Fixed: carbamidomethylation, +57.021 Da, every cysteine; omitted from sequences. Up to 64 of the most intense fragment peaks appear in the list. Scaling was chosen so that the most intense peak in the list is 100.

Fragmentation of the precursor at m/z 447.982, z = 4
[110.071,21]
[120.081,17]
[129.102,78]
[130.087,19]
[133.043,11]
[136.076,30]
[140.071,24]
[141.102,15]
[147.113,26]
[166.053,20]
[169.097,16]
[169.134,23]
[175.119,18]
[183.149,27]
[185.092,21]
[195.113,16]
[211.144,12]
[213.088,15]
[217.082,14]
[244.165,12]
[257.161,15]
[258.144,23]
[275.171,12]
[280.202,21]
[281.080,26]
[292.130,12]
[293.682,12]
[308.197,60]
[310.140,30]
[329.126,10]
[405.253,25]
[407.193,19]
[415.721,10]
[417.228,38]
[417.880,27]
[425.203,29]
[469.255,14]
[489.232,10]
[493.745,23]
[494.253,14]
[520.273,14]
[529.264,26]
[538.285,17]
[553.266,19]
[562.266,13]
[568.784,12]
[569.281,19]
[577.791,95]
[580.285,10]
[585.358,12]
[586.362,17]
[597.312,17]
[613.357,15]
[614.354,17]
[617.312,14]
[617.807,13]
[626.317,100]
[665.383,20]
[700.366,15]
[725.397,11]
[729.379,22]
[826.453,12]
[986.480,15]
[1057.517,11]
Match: ETPPLPPACTKQGHQK
Assignment confidence: confident, 99%
Next best: none close
Theoretical neutral mass: 1787.8989 Da
Order not fixed by the main ion series: G13-H14
Peak labels: 626.317 y(11) 2+ | 577.791 y(10) 2+ | 129.102 y(1)-H2O | 308.197 PPL internal | 310.140 b(3)-H2O | 425.203 b(4) | 183.149 PL-CO internal | 417.880 y(11) 3+ | 529.264 y(9) 2+ | 147.113 y(1) | 405.253 PPLP internal | 493.745 y(8) 2+ | 258.144 y(2)-NH3 | 110.071 immonium H | 130.087 y(1)-NH3 | 569.281 y(10)-NH3 2+ | 407.193 b(4)-H2O | 597.312 y(5) | 538.285 b(5) | 195.113 PP internal | 169.097 PA internal | 141.102 PA-CO internal | 257.161 y(2)-H2O | 213.088 b(2)-H2O | 986.480 y(8) | 469.255 y(4) | 520.273 y(14) 3+ | 617.312 y(11)-H2O 2+ | 617.807 y(11)-NH3 2+ | 826.453 y(7) | 211.144 PL internal | 275.171 y(2) | 568.784 y(10)-H2O 2+ | 133.043 immonium C(cam) | 725.397 y(6) | 1057.517 y(9) | 415.721 y(15) 4+ | 580.285 y(5)-NH3 | 329.126 PAC internal

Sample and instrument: Sample conditions: run type: standard. How were the ions fragmented? By HCD. Source: synthetic peptides.